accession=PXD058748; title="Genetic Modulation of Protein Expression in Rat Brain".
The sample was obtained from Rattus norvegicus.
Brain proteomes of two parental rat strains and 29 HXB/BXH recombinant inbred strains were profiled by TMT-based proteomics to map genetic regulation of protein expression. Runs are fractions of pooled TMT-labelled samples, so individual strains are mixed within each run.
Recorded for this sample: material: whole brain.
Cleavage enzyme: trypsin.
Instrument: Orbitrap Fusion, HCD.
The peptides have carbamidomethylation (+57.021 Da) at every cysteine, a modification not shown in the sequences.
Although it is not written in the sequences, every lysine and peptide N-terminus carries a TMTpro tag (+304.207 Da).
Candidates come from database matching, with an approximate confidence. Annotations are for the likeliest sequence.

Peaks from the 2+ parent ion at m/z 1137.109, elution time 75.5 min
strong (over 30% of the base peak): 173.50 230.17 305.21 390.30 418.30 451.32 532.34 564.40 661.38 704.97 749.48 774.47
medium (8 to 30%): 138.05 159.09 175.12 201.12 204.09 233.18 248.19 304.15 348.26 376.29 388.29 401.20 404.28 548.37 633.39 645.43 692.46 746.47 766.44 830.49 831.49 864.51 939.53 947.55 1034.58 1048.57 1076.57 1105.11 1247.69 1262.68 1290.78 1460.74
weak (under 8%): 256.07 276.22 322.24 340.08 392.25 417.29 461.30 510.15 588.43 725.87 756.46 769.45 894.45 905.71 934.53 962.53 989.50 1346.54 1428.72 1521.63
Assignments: {"451.32": "y1", "564.40": "y2", "692.46": "y3", "749.48": "y4", "864.51": "y5", "418.30": "b1", "532.34": "b2", "661.38": "b3", "774.47": "b4", "831.49": "b5", "962.53": "b6", "1076.57": "b7", "1262.68": "b9", "947.55": "y6-CH4SO", "1034.58": "y7-CH4SO", "1247.69": "y9-CH4SO", "756.46": "b4-H2O", "1460.74": "b11-CH4SO", "390.30": "a1", "633.39": "a3", "746.47": "a4", "934.53": "a6", "1048.57": "a7", "1105.11": "precursor-CH4SO++", "305.21": "whole tag"}
Candidates:
1) LNEIGMNVSM[Oxidation]DGQLK | very high
Formula: C84[13C]14H167N21[15N]4O31S2
Matched intensity: 54%
Order not fixed by the main ion series: V8-S9